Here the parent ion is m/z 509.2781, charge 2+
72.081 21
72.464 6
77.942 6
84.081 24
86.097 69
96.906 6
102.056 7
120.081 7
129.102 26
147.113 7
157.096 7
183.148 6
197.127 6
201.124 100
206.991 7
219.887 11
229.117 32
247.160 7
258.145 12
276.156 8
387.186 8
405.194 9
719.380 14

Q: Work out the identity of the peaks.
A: 84.081 -> immonium K-17, 86.097 -> immonium L/I, 102.056 -> immonium E, 201.124 -> a2, 229.117 -> b2, 258.145 -> y2-18, 276.156 -> y2, 387.186 -> b4, 405.194 -> y3

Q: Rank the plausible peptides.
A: N[Deamidated]LASILEKE
Probability correct: 0.99